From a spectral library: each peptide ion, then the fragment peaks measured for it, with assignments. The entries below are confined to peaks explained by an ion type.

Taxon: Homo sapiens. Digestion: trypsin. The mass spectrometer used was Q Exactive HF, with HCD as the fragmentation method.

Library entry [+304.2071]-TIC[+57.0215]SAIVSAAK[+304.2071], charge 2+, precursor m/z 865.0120
• 305.214: 34 "cleaved tag"
• 378.267: 11 "a1"
• 406.262: 77 "b1"
• 451.320: 81 "y1"
• 491.352: 12 "a2"
• 501.335: 9 "b2-H2O"
• 519.347: 43 "b2"
• 522.357: 56 "y2"
• 593.395: 40 "y3"
• 651.382: 9 "a3"
• 679.376: 28 "b3"
• 680.428: 95 "y4"
• 766.410: 38 "b4"
• 779.495: 55 "y5"
• 809.449: 20 "a5"
• 819.436: 14 "b5-H2O"
• 837.447: 100 "b5"
• 892.581: 26 "y6"
• 922.534: 16 "a6"
• 950.531: 98 "b6"
• 963.616: 13 "y7"
• 1049.600: 69 "b7"
• 1118.622: 10 "b8-H2O"
• 1136.631: 26 "b8"
• 1189.658: 22 "b9-H2O"
• 1207.667: 9 "b9"
• 1210.679: 21 "y9"
• 1278.708: 19 "b10"
• 1323.765: 9 "y10"
P(correct): 99%

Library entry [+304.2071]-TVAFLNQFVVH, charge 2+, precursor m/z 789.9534
• 101.072: 8 "Imm-Q"
• 110.072: 48 "Imm-H"
• 120.081: 26 "Imm-F"
• 156.077: 100 "y1"
• 228.134: 8 "int(LN)"
• 237.135: 8 "y2-H2O"
• 243.109: 15 "int(NQ)"
• 255.145: 33 "y2"
• 305.214: 8 "cleaved tag"
• 354.214: 5 "y3"
• 356.193: 3 "int(LNQ)"
• 375.203: 4 "int(FLN)"
• 390.178: 4 "int(NQF)"
• 406.263: 10 "b1"
• 505.331: 14 "b2"
• 576.369: 36 "b3"
• 723.437: 61 "b4"
• 836.521: 39 "b5"
• 950.565: 19 "b6"
• 1078.624: 16 "b7"
• 1197.697: 3 "a8"
• 1225.691: 10 "b8"
• 1324.759: 5 "b9"
P(correct): 99%

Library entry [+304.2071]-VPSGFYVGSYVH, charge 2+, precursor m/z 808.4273
• 110.072: 35 "Imm-H"
• 120.081: 10 "Imm-F"
• 136.076: 47 "Imm-Y"
• 156.077: 100 "y1"
• 237.135: 4 "y2-H2O"
• 255.145: 19 "y2"
• 305.215: 12 "cleaved tag"
• 308.124: 3 "int(GSY)"
• 376.288: 22 "a1"
• 389.182: 5 "int(PSGF)"
• 404.283: 65 "b1"
• 418.209: 4 "y3"
• 505.241: 3 "y4"
• 552.247: 7 "int(PSGFY)"
• 562.263: 7 "y5"
• 588.367: 3 "b3"
• 645.390: 10 "b4"
• 651.315: 7 "int(PSGFYV)"
• 661.331: 3 "y6"
• 764.462: 3 "a5"
• 792.459: 33 "b5"
• 955.523: 22 "b6"
• 1054.594: 7 "b7"
• 1180.635: 6 "b9-H2O"
• 1198.643: 6 "b9"
• 1212.570: 7 "y11"
• 1361.706: 3 "b10"
P(correct): 99%